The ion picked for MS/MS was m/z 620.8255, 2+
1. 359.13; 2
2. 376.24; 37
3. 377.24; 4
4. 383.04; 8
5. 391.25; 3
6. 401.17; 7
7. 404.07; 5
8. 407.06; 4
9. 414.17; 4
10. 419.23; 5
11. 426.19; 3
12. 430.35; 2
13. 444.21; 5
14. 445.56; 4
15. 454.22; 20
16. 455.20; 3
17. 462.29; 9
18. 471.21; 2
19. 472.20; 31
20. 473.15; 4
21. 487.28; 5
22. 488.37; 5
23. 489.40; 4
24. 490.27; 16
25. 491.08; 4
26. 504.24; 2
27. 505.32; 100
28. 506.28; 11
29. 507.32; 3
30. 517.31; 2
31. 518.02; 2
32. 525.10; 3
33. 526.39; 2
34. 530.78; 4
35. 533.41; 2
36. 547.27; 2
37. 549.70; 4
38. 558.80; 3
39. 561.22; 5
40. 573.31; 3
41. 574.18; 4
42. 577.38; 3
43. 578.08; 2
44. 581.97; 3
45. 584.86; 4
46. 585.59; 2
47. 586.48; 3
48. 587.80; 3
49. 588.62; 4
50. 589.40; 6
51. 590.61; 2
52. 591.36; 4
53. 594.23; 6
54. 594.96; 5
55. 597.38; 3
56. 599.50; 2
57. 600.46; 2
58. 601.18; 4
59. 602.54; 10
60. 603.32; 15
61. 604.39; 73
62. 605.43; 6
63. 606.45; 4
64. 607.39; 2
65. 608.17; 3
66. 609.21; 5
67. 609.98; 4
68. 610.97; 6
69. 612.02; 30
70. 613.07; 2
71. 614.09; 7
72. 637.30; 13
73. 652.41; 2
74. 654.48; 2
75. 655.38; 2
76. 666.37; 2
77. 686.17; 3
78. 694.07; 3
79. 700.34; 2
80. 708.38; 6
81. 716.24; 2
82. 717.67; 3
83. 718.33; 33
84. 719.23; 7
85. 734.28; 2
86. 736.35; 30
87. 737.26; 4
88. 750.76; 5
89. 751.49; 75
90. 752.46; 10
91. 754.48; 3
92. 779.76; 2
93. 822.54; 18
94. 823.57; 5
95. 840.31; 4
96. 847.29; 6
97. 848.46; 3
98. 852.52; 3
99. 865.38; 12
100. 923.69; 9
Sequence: EGMTAFVEK[+229.1629] (prob. 99%)
Formula: C52[13C]4H90N11[15N]O17S; Theoretical neutral mass: 1239.6372 Da; Precursor mass error: -0.6 ppm; Matched intensity: 65%; Bond coverage: 6 of 8; From protein: Enoyl-CoA hydratase, mitochondrial (ECHS1, P30084); Protein positions: 274-282; Protein's organism: Homo sapiens; Neutral mass: 1239.636 Da
Fragment assignments: y2+ at 505.32, y4+ at 751.49, y3+ at 604.39, y1+ at 376.24, b7-H2O+ at 718.33, b5-H2O+ at 472.20, p-H2O++ at 612.02, b7+ at 736.35, y5+ at 822.54, b5+ at 490.27, b6+ at 637.30, b8+ at 865.38, y2+ iso1 at 506.28, y4+ iso1 at 752.46, y6++ or a5+ at 462.29, y6+ at 923.69, b4-H2O+ at 401.17, b7-H2O+ iso1 at 719.23, y3+ iso1 at 605.43, y5+ iso1 at 823.57, b4+ at 419.23, b5-H2O+ iso1 at 473.15, b7+ iso1 at 737.26, y1+ iso1 at 377.24, b5+ iso1 at 491.08

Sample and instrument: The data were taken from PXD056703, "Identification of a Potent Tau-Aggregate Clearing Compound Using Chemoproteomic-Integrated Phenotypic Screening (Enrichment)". The specimen is from Homo sapiens. Conditions of this sample: strain: SH-SY5Y; material: cell lysate; extract: streptavidin enrichment of probe-labelled proteins. Proteins were cut into peptides with trypsin. Recorded with CID fragmentation (instrument: Orbitrap Fusion Lumos). Low-resolution MS/MS; allow 0.5 m/z on fragment masses.